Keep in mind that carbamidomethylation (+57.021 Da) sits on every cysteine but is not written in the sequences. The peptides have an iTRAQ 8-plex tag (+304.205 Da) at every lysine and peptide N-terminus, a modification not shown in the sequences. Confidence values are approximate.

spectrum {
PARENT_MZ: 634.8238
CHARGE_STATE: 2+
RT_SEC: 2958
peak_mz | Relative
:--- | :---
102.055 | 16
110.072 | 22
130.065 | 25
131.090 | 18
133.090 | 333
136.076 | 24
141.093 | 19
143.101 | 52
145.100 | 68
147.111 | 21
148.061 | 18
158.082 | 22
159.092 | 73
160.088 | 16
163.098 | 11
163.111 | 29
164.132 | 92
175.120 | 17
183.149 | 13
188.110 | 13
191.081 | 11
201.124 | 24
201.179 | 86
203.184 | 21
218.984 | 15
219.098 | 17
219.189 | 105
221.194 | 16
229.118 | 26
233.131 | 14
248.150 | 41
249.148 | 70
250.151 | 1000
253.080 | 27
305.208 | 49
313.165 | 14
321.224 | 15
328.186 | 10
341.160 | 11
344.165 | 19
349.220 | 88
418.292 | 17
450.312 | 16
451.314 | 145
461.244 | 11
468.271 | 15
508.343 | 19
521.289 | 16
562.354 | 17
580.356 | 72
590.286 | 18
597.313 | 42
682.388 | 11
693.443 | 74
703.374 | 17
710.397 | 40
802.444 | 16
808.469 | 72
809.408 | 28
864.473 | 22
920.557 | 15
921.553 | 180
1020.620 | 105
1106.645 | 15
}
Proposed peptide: YELPGWAE
Est. probability: 80%
Other possibilities: none of these 20%
Peaks accounted for:
102.055: E immonium
136.076: Y immonium
148.061: y1
159.092: W immonium
219.098: y2
305.208: whole tag
468.271: b1
597.313: b2
710.397: b3
864.473: b5

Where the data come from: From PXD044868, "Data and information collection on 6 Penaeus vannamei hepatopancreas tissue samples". Sample organism: Penaeus vannamei. Experimental condition: material: hepatopancreas; treatment: white spot syndrome virus infection; time: 12 h post infection. Digestion: trypsin. Spectrometer: Q Exactive HF.